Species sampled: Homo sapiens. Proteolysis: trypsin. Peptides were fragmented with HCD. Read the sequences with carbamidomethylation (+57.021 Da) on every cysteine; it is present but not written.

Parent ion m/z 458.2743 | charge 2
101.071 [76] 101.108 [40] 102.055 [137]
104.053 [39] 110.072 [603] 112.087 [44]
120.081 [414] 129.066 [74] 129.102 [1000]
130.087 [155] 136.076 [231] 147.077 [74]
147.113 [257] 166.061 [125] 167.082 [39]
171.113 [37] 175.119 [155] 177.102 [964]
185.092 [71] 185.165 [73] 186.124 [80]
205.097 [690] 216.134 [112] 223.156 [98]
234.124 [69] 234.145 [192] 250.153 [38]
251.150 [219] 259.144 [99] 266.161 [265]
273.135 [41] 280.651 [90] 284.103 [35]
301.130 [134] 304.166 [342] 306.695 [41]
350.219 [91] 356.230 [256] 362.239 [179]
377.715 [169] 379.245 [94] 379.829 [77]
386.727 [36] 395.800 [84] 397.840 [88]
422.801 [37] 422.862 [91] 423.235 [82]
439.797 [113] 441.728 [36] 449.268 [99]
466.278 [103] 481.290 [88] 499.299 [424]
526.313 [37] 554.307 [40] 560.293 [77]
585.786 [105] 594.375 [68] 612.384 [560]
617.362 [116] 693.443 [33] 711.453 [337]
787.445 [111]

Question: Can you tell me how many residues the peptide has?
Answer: It contains 8 residues.

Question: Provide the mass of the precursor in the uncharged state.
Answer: 914.534 Da, found by subtracting 1.00728 from the m/z and multiplying the difference by 2.

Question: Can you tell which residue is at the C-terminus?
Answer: Lysine, written K.

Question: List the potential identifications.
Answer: GFVLHKSK (near certain, 99%)

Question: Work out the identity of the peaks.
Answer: 101.108 (Imm-K); 110.072 (Imm-H); 120.081 (Imm-F); 129.102 (y1-H2O); 130.087 (y1-NH3); 147.113 (y1); 177.102 (a2); 205.097 (b2); 216.134 (y2-H2O); 223.156 (internal LH-CO); 234.145 (y2); 250.153 (y4^2); 251.150 (internal LH); 266.161 (internal HK); 304.166 (b3); 306.695 (y5^2); 350.219 (internal VLH); 356.230 (y6^2); 362.239 (y3); 379.245 (internal LHK); 449.268 (p-H2O^2); 466.278 (internal LHKS); 481.290 (y4-H2O); 499.299 (y4); 526.313 (a5); 554.307 (b5); 594.375 (y5-H2O); 612.384 (y5); 693.443 (y6-H2O); 711.453 (y6)